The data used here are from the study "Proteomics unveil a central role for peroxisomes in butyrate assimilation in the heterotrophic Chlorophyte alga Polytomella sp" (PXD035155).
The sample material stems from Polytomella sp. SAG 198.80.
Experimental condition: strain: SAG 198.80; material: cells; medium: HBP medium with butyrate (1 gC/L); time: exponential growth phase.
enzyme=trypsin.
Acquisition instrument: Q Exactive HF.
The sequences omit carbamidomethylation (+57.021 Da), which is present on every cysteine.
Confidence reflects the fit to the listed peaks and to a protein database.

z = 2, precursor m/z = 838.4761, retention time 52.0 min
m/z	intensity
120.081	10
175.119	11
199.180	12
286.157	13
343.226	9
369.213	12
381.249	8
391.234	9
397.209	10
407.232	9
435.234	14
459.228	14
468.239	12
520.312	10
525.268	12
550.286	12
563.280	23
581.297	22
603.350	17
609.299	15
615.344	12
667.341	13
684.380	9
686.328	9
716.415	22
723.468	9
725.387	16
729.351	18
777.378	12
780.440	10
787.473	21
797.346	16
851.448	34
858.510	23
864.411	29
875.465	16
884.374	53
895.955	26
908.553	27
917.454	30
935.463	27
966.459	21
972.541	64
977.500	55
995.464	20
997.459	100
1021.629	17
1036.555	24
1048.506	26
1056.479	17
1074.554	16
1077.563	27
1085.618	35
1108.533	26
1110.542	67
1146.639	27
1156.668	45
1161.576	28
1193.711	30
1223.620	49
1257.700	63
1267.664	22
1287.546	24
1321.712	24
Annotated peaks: 407.232 is y3, 520.312 is y4, 667.341 is y5, 780.440 is y6, 1036.555 is y9, 1321.712 is y12, 725.387 is y13^2+, 603.350 is y5-CH4SO, 787.473 is y7-CH4SO, 858.510 is y8-CH4SO, 972.541 is y9-CH4SO, 1156.668 is y11-CH4SO, 199.180 is a2
Peptide call: LLQTALNAALM(ox)LM(ox)LK
Assignment confidence: 0.90
Molecular formula: C74H134N18O21S2
Mass error: -2.1 ppm
Share of listed intensity explained: 19%
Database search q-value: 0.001
Protein: Uncharacterized protein (PPAR00522_LOCUS5650, A0A7S0YCV8)
Position in protein: 302-316
Observed mass: 1674.938 Da